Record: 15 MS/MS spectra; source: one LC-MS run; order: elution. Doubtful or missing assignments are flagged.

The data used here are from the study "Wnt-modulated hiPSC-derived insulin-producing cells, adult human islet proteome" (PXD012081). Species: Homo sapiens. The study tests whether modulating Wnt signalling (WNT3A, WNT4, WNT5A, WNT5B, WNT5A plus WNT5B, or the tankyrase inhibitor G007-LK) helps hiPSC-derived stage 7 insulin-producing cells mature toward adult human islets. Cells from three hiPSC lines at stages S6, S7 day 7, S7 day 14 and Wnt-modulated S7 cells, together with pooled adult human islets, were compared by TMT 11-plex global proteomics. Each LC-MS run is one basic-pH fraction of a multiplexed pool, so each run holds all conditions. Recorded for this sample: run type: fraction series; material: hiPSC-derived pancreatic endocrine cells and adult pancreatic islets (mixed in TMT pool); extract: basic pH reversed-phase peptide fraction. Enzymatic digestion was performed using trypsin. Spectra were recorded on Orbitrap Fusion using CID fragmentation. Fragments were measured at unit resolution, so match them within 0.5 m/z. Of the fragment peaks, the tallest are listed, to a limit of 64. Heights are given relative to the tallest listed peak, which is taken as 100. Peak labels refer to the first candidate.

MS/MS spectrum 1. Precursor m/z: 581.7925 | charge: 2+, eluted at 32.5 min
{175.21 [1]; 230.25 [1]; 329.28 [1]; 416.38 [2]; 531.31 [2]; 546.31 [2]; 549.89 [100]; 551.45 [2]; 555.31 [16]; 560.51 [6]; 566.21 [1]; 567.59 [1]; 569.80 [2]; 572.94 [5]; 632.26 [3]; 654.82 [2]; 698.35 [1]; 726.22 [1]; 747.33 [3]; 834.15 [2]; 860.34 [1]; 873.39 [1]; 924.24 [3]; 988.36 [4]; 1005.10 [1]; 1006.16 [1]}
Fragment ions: {"873.39": "b5", "988.36": "b6 +D", "572.94": "precursor-H2O^2"}
Shortlist: {"[TMT6plex]-VFSYM[Oxidation]DR": 0.85}
Modified residues: a TMT 6/10/11-plex tag on the N-terminus and oxidation on M5
Calculated mass: 1161.5691 Da
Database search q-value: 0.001

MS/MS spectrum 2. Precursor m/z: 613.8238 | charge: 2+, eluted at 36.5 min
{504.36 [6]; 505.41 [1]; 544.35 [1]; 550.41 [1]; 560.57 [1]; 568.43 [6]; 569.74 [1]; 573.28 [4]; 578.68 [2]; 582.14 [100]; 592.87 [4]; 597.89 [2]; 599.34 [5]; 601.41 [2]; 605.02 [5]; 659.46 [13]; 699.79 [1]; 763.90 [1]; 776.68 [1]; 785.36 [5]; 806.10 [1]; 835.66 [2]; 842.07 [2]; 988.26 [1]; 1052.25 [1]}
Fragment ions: {"568.43": "y4", "659.46": "b4", "605.02": "precursor-H2O^2"}
Shortlist: {"[TMT6plex]-SLNDM[Oxidation]FVR": 0.90}
Modified residues: a TMT 6/10/11-plex tag on the N-terminus and oxidation on M5
Calculated mass: 1225.6328 Da
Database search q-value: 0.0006

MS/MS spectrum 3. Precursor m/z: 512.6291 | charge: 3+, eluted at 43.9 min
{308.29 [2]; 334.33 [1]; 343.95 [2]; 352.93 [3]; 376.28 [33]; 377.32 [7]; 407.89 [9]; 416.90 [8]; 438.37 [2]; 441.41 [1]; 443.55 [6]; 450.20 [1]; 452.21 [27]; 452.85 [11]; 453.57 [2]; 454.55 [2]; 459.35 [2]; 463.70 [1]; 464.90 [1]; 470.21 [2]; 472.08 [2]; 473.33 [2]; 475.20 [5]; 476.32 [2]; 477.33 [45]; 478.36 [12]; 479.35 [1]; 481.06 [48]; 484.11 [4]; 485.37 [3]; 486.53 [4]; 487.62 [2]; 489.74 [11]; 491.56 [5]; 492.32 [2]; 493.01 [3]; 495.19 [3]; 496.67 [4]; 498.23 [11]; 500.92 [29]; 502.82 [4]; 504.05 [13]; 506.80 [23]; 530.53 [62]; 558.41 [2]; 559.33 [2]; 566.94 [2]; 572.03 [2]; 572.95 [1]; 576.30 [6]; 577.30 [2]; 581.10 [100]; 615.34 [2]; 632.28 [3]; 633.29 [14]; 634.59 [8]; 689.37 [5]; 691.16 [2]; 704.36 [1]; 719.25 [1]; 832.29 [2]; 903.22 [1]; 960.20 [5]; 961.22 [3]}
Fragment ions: {"376.28": "y1 +K[TMT6plex]", "477.33": "y2 +T", "576.30": "y3 +V", "633.29": "y4 +G", "352.93": "y5^2 +A", "452.85": "y7^2 +SL", "632.28": "b4", "832.29": "b6 +SL", "416.90": "b6^2", "452.21": "b7^2 +A", "481.06": "b8^2 +G", "530.53": "b9^2 +V", "581.10": "b10^2 +T", "559.33": "y3-NH3", "615.34": "y4-H2O", "407.89": "b6-H2O^2", "475.20": "a3", "506.80": "precursor-H2O^3", "377.32": "y1 M+1", "478.36": "y2 M+1", "577.30": "y3 M+1"}
Shortlist: {"[TMT6plex]-SDAESLAGVTK[TMT6plex]": 0.99}
Modified residues: a TMT 6/10/11-plex tag on the N-terminus and a TMT 6/10/11-plex tag on K11
Calculated mass: 1534.8608 Da
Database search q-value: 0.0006

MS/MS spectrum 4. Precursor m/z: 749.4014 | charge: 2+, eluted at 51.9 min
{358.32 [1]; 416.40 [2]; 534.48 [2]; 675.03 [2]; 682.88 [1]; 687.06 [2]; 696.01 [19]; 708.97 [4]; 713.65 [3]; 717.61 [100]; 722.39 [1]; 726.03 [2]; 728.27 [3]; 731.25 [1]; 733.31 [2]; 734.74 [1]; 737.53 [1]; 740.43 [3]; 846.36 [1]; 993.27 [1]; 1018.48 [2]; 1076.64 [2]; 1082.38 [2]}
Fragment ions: {"740.43": "precursor-H2O^2"}
Shortlist: {"[TMT6plex]-QM[Oxidation]FLSTELQR": 0.90}
Modified residues: a TMT 6/10/11-plex tag on the N-terminus and oxidation on M2
Calculated mass: 1496.7860 Da
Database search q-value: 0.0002

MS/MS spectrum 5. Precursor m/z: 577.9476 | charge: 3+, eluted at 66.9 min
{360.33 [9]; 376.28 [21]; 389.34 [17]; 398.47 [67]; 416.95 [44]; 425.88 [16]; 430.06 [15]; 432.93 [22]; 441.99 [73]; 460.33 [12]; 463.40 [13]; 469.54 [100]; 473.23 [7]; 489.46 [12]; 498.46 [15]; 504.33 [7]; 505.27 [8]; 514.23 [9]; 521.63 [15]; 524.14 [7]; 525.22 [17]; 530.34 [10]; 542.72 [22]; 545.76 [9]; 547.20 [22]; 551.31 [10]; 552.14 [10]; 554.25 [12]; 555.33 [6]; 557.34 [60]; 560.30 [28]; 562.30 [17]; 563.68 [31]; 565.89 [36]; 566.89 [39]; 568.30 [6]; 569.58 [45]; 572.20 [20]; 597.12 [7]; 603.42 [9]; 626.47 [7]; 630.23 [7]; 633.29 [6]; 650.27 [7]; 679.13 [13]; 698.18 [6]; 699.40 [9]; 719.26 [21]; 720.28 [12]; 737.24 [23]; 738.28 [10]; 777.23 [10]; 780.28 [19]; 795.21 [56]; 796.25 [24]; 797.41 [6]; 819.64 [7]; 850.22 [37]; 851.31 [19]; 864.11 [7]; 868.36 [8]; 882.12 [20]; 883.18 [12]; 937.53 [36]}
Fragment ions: {"597.12": "y4", "698.18": "y5 +T", "795.21": "y6 +P", "398.47": "y6^2", "882.12": "y7 +S", "441.99": "y7^2", "498.46": "y8^2 +I", "650.27": "b3 +[TMT6plex]-QEY", "737.24": "b4 +S", "850.22": "b5 +I", "937.53": "b6 +S", "469.54": "b6^2", "568.30": "b8^2 +PT", "699.40": "b10^2 +DF", "633.29": "b3-NH3", "719.26": "b4-H2O", "720.28": "b4-H2O M+1", "738.28": "b4 M+1", "796.25": "y6 M+1", "851.31": "b5 M+1", "883.18": "y7 M+1"}
Shortlist: {"[TMT6plex]-QEYSISPTDFC[Carbamidomethyl]R": 0.90}
Modified residues: a TMT 6/10/11-plex tag on the N-terminus and carbamidomethylation on C11
Calculated mass: 1730.8137 Da
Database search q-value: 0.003

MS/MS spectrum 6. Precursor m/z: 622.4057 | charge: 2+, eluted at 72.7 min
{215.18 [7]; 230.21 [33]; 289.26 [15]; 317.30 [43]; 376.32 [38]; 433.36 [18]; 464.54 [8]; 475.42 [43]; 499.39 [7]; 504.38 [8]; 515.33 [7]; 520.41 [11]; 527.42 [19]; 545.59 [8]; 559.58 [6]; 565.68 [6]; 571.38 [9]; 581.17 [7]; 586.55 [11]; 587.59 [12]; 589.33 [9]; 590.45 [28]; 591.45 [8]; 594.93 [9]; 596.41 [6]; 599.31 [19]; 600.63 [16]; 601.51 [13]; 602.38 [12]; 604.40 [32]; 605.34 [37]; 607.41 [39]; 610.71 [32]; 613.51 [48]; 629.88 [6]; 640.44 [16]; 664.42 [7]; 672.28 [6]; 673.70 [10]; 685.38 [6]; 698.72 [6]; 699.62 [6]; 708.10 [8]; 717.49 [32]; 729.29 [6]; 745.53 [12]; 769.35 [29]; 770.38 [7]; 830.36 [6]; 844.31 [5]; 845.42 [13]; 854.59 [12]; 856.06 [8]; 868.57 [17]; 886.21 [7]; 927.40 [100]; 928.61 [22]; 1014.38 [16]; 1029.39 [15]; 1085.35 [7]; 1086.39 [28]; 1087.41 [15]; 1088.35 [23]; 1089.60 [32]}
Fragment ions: {"376.32": "y1 +K[TMT6plex]", "475.42": "y2 +V", "604.40": "y3 +E", "717.49": "y4 +L", "464.54": "y6^2 +PL", "317.30": "b1 +[TMT6plex]-S", "527.42": "b3 +PL", "640.44": "b4 +L", "769.35": "b5 +E", "868.57": "b6 +V", "289.26": "a1", "499.39": "a3", "613.51": "precursor-H2O^2", "770.38": "b5 M+1"}
Shortlist: {"[TMT6plex]-SPLLEVK[TMT6plex]": 0.99}
Modified residues: a TMT 6/10/11-plex tag on the N-terminus and a TMT 6/10/11-plex tag on K7
Calculated mass: 1242.7953 Da
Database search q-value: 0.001

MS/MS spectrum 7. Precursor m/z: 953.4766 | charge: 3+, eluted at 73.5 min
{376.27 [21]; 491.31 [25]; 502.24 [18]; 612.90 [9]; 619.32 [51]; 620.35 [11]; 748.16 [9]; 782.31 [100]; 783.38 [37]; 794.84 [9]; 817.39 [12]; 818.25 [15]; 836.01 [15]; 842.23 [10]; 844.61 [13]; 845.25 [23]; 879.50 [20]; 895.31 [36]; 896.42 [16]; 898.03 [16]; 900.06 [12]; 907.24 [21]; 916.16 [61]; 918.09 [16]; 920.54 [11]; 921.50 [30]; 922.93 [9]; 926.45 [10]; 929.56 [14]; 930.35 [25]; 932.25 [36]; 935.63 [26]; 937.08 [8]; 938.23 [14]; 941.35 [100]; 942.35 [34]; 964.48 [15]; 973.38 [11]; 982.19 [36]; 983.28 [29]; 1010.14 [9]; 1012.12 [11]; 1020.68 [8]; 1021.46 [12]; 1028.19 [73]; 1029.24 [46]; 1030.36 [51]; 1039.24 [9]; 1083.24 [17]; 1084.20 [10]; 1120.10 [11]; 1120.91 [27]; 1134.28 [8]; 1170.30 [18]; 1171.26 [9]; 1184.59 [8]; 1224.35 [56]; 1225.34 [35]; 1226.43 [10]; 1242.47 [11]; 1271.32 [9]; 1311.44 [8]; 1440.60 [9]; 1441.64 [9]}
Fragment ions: {"376.27": "y1 +K[TMT6plex]", "491.31": "y2 +D", "619.32": "y3 +Q", "782.31": "y4 +Y", "895.31": "y5 +L", "1083.24": "y7 +TS", "1271.32": "y9 +TS", "818.25": "y12^2 +SEM[Oxidation]", "916.16": "y14^2 +PV", "502.24": "b3 +[TMT6plex]-QGS", "842.23": "b6 +PDQ", "941.35": "b7 +V", "1028.19": "b8 +S", "1224.35": "b10 +PV", "1311.44": "b11 +S", "1440.60": "b12 +E", "845.25": "b14^2 +M[Oxidation]T", "1039.24": "b18^2", "1120.91": "b19^2 +Y", "1184.59": "b20^2 +Q", "964.48": "y6-H2O", "836.01": "b14-H2O^2", "879.50": "b15-H2O^2", "973.38": "b17-H2O^2", "982.19": "y6 or b17^2", "620.35": "y3 M+1", "783.38": "y4 M+1", "896.42": "y5 M+1", "942.35": "b7 M+1", "1029.24": "b8 M+1", "1084.20": "y7 M+1", "1225.34": "b10 M+1", "1441.64": "b12 M+1"}
Shortlist: {"[TMT6plex]-QGSPDQVSPVSEM[Oxidation]TSTSLYQDK[TMT6plex]": 0.99}
Modified residues: a TMT 6/10/11-plex tag on the N-terminus, oxidation on M13 and a TMT 6/10/11-plex tag on K22
Calculated mass: 2857.4057 Da
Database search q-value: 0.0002

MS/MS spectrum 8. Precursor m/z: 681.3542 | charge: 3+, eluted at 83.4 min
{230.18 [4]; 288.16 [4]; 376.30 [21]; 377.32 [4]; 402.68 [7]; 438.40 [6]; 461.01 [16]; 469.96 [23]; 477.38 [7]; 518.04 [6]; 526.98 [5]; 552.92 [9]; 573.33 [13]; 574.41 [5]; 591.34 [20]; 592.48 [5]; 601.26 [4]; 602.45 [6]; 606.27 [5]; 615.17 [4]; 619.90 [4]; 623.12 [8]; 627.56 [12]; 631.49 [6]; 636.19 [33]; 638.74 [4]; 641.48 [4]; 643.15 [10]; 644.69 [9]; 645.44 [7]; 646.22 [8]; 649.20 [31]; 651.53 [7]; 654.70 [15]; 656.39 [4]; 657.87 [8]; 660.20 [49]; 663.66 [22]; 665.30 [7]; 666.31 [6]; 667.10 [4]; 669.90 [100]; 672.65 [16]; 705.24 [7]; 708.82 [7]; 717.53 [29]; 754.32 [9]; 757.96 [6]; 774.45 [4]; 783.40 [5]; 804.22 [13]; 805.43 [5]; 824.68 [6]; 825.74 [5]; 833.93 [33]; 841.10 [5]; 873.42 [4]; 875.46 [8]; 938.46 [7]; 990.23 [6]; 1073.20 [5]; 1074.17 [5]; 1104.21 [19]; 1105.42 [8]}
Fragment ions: {"376.30": "y1 +K[TMT6plex]", "477.38": "y2 +T", "591.34": "y3 +N", "754.32": "y4 +Y", "938.46": "y6 +PS", "469.96": "y6^2", "526.98": "y7^2 +N", "619.90": "y9^2 +AD", "705.24": "b4", "804.22": "b5 +V", "875.46": "b6 +A", "552.92": "b8^2 +DN", "601.26": "b9^2 +P", "644.69": "b10^2 +S", "783.40": "b12^2 +YN", "833.93": "b13^2 +T", "573.33": "y3-H2O", "660.20": "y10-H2O^2", "636.19": "b10-H2O^2", "717.53": "b11-H2O^2", "377.32": "y1 M+1", "592.48": "y3 M+1"}
Shortlist: {"[TMT6plex]-LC[Carbamidomethyl]AMVADNPSYNTK[TMT6plex]": 0.99}
Modified residues: a TMT 6/10/11-plex tag on the N-terminus, carbamidomethylation on C2 and a TMT 6/10/11-plex tag on K14
Calculated mass: 2041.0378 Da
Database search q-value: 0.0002

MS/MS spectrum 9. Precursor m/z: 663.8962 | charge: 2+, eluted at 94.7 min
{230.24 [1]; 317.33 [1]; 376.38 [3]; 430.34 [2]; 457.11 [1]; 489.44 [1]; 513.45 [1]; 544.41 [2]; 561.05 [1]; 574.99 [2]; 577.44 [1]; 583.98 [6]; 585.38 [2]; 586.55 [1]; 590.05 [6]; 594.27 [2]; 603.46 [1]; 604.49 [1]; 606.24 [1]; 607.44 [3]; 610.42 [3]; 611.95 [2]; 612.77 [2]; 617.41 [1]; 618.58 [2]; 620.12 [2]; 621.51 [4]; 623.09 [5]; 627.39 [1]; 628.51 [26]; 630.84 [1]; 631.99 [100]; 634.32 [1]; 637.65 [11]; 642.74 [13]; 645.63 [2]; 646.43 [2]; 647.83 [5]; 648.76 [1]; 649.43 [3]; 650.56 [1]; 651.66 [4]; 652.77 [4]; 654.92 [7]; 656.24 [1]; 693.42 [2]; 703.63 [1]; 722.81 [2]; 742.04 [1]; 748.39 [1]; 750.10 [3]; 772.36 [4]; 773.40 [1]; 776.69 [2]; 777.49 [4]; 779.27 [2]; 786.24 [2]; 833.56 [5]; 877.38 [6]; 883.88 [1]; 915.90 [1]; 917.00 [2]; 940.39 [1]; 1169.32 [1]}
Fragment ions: {"376.38": "y1 +K[TMT6plex]", "654.92": "precursor-H2O^2"}
Shortlist: {"[TMT6plex]-SIM[Oxidation]FNLK[TMT6plex]": 0.55, "[TMT6plex]-SLM[Oxidation]FNLK[TMT6plex]": 0.35}
Leucine and isoleucine cannot be told apart here.

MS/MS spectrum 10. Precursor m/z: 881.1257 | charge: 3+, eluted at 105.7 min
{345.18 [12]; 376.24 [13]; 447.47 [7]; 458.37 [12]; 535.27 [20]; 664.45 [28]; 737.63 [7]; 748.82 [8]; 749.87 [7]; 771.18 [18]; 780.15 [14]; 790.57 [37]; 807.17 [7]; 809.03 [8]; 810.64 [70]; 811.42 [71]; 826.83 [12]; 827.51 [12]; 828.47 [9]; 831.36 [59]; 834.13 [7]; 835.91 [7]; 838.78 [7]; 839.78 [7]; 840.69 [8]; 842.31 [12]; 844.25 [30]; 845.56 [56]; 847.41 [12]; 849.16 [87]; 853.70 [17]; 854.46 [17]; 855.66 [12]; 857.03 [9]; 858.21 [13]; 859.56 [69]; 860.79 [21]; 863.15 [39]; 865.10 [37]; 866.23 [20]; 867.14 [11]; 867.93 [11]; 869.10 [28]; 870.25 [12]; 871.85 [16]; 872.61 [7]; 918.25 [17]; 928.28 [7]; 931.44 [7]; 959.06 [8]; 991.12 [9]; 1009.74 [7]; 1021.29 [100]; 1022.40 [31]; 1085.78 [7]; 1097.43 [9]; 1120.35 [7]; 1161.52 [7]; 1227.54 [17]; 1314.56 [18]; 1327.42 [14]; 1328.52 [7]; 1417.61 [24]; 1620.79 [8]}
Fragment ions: {"831.36": "y8", "959.06": "y9 +Q", "1327.42": "y13", "664.45": "y13^2", "1620.79": "y16 +PPV", "810.64": "y16^2", "931.44": "y18^2 +LQ", "458.37": "b2 +[TMT6plex]-EV", "780.15": "b5 +PPQ", "1021.29": "b7 +LQ", "1314.56": "b10 +PPV", "771.18": "b12^2 +PE", "842.31": "b14^2 +AA", "1022.40": "b7 M+1", "1328.52": "y13 M+1"}
Shortlist: {"[TMT6plex]-EVPPQLQPPVPEAAQPSPSAGC[Carbamidomethyl]R": 0.90}
Modified residues: a TMT 6/10/11-plex tag on the N-terminus and carbamidomethylation on C22
Calculated mass: 2640.3533 Da
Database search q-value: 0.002

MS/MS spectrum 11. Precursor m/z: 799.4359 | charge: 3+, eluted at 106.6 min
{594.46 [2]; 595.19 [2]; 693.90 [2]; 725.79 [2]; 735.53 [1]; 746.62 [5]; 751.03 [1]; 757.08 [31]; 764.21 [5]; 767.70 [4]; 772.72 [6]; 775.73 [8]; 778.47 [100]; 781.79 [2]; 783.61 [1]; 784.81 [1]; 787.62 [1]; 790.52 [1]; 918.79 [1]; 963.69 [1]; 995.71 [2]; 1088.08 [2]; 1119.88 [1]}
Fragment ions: {"594.46": "y9^2"}
Shortlist: {"[TMT6plex]-IM[Oxidation]ASSPDM[Oxidation]DLATVSALRK[TMT6plex]": 0.60}

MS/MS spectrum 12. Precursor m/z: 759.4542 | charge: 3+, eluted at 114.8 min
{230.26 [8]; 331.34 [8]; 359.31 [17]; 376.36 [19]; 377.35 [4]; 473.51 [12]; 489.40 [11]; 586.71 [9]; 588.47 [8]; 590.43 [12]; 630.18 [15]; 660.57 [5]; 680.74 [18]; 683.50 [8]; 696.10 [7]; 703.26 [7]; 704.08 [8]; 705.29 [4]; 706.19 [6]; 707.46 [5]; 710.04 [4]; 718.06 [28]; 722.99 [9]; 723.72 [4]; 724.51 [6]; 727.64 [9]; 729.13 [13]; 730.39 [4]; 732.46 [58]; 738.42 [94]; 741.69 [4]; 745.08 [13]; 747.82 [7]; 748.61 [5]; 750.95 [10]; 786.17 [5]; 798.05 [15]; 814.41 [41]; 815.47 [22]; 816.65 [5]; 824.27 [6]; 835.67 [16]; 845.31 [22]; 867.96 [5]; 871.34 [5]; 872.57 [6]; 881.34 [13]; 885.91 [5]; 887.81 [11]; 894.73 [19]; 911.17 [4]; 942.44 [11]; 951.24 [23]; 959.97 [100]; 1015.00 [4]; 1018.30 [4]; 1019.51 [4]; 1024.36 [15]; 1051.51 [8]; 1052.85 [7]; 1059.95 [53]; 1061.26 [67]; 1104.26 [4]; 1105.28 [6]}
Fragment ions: {"376.36": "y1 +K[TMT6plex]", "489.40": "y2 +I", "588.47": "y3 +V", "814.41": "y5 +PE", "586.71": "y6^2 +K[TMT6plex]", "824.27": "y10^2", "911.17": "y12^2 +SS", "959.97": "y13^2 +P", "871.34": "b6", "845.31": "b11^2", "894.73": "b12^2 +V", "951.24": "b13^2 +I", "722.99": "b9-H2O^2", "331.34": "a1", "359.31": "b1 or y1-NH3", "630.18": "y7^2 or b4", "377.35": "y1 M+1", "815.47": "y5 M+1"}
Shortlist: {"[TMT6plex]-EPSSQLFSK[TMT6plex]PEVIK[TMT6plex]": 0.99}
Modified residues: a TMT 6/10/11-plex tag on the N-terminus, a TMT 6/10/11-plex tag on K9 and a TMT 6/10/11-plex tag on K14
Calculated mass: 2275.3396 Da
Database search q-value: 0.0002

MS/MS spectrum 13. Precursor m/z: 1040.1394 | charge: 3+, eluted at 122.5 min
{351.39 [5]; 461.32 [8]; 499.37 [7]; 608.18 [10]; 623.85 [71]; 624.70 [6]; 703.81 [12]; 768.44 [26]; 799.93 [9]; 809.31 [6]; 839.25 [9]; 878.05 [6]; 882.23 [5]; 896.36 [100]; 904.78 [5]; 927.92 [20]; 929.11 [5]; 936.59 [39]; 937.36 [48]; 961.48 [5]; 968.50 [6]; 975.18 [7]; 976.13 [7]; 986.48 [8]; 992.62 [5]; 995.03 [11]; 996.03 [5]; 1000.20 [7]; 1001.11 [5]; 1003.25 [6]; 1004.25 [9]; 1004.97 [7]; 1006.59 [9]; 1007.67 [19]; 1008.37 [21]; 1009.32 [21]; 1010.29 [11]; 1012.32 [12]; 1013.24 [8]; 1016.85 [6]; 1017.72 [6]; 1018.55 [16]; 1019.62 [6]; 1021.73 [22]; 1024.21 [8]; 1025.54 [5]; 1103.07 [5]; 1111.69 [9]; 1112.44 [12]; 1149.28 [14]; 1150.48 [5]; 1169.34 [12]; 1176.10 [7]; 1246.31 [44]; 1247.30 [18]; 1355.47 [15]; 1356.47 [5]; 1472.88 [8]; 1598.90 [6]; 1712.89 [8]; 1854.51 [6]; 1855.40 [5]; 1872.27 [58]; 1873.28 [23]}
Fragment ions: {"461.32": "y4", "608.18": "y5 +F", "768.44": "y6 +C[Carbamidomethyl]", "839.25": "y7 +A", "995.03": "y9 +VG", "1149.28": "y11 +PG", "1246.31": "y12 +P", "623.85": "y12^2", "703.81": "y13^2 +C[Carbamidomethyl]", "882.23": "y16^2 +NEN", "975.18": "y18^2 +GE", "499.37": "b3 +[TMT6plex]-GLV", "809.31": "b5 +YM[Oxidation]", "1009.32": "b7 +SI", "1169.34": "b8 +C[Carbamidomethyl]", "1355.47": "b10 +GE", "799.93": "b12^2 +NE", "937.36": "b14^2 +NC[Carbamidomethyl]", "1176.10": "b20^2", "927.92": "b14-H2O^2", "896.36": "y8 or b6", "1111.69": "y20^2 or b18^2", "996.03": "y9 M+1", "1010.29": "b7 M+1", "1247.30": "y12 M+1", "1356.47": "b10 M+1"}
Shortlist: {"[TMT6plex]-GLVYM[Oxidation]SIC[Carbamidomethyl]GENENC[Carbamidomethyl]PPGVGAC[Carbamidomethyl]FGQTR": 0.99}
Modified residues: a TMT 6/10/11-plex tag on the N-terminus, oxidation on M5, carbamidomethylation on C8, carbamidomethylation on C14 and carbamidomethylation on C21
Calculated mass: 3117.3979 Da
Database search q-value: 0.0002

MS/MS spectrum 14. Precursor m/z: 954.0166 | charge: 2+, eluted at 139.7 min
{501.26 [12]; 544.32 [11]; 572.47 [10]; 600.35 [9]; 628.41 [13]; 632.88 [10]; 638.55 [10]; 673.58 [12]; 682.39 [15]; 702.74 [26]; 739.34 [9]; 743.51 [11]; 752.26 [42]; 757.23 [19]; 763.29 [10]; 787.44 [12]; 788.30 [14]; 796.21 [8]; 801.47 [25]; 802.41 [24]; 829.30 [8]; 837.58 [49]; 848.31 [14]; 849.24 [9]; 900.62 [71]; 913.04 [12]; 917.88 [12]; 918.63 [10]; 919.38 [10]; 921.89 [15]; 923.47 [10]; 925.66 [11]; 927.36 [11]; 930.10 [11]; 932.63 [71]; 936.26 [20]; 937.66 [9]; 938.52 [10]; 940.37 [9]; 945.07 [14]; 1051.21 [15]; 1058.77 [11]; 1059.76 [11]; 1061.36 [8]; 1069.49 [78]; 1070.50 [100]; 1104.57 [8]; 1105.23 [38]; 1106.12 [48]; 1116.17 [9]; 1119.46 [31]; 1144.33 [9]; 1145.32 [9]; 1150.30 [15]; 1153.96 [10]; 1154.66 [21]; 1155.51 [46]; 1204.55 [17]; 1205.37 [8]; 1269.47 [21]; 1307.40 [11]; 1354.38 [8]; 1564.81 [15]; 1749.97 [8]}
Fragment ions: {"757.23": "y6", "1144.33": "y10", "1307.40": "y11 +Y", "1564.81": "y14 +GAE", "600.35": "b4", "763.29": "b5 +Y", "1051.21": "b8 +SSN", "1150.30": "b9 +V", "919.38": "b7-H2O", "945.07": "precursor-H2O^2"}
Shortlist: {"[TMT6plex]-IGAEYSSNVPVWSLR": 0.90}
Modified residues: a TMT 6/10/11-plex tag on the N-terminus
Calculated mass: 1906.0152 Da
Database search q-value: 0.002

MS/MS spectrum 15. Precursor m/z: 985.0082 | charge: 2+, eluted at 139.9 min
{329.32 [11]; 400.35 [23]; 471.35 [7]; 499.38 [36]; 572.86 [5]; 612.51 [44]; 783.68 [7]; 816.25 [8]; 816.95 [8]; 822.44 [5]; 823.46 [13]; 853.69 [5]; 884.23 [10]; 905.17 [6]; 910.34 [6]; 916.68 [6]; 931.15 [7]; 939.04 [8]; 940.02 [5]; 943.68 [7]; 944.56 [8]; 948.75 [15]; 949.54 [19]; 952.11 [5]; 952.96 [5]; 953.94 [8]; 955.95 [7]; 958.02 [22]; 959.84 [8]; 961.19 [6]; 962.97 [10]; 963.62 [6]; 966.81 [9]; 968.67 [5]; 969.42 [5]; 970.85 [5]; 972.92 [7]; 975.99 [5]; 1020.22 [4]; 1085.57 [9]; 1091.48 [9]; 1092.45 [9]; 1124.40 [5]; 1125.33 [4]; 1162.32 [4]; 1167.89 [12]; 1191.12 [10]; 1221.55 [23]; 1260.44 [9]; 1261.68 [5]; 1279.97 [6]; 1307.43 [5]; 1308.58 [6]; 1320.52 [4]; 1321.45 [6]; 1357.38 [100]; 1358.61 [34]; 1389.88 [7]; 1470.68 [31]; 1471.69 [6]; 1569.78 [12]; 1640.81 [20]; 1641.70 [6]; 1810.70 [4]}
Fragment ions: {"1260.44": "y10", "1357.38": "y11 +P", "1470.68": "y12 +L", "1569.78": "y13 +V", "1640.81": "y14 +A", "329.32": "b1 +[TMT6plex]-V", "400.35": "b2 +A", "499.38": "b3 +V", "612.51": "b4 +L", "1085.57": "b8", "471.35": "a3", "975.99": "precursor-H2O^2", "1471.69": "y12 M+1", "1641.70": "y14 M+1"}
Shortlist: {"[TMT6plex]-VAVLPC[Carbamidomethyl]SESTTC[Carbamidomethyl]LFR": 0.90}
Modified residues: a TMT 6/10/11-plex tag on the N-terminus, carbamidomethylation on C6 and carbamidomethylation on C12
Calculated mass: 1968.0012 Da
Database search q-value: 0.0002